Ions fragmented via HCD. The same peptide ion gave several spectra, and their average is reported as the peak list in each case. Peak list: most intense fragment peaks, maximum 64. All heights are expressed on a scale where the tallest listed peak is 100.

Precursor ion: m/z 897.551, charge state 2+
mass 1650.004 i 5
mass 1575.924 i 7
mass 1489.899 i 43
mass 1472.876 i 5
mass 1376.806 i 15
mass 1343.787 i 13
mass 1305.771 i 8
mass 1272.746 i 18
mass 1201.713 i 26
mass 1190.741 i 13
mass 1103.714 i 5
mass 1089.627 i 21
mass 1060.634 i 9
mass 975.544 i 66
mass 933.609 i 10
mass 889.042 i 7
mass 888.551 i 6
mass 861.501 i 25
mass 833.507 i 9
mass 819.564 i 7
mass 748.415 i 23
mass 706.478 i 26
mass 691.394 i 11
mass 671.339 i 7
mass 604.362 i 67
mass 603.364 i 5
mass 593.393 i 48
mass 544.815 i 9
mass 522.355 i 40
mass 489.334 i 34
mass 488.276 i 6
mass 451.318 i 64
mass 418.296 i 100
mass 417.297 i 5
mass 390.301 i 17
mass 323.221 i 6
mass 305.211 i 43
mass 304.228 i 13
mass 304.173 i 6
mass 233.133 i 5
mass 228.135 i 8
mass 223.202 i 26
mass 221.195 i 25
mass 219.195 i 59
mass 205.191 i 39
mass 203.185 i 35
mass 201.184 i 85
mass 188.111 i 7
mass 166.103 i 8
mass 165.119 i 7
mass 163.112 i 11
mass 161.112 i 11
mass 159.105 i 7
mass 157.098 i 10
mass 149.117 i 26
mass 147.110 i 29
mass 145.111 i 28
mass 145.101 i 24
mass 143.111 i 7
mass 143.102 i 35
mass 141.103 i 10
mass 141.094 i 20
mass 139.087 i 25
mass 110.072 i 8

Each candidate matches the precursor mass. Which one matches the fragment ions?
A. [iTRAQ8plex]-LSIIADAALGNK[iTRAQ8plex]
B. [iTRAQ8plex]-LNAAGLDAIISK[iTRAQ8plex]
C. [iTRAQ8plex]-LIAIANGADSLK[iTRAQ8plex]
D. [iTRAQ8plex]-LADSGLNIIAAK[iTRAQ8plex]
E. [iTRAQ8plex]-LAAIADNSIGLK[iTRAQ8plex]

Final answer: D, [iTRAQ8plex]-LADSGLNIIAAK[iTRAQ8plex]. The b and y ion matches total 4 for A, 5 for B, 4 for C, 20 for D and 7 for E.

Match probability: 0.99
Assigned peaks: y(1) (451.318), y(2) (522.355), y(3) (593.393), y(4) (706.478), y(5) (819.564), y(6) (933.609), y(8) (1103.714), y(9) (1190.741), y(10) (1305.771), y(11) (1376.806), b(1) (418.296), b(2) (489.334), b(3) (604.362), b(4) (691.394), b(5) (748.415), b(6) (861.501), b(7) (975.544), b(9) (1201.713), b(10) (1272.746), b(11) (1343.787), a(1) (390.301), a(6) (833.507), precursor-18(2+) (888.551), precursor-17(2+) (889.042), int. LN (228.135), cleaved tag (305.211)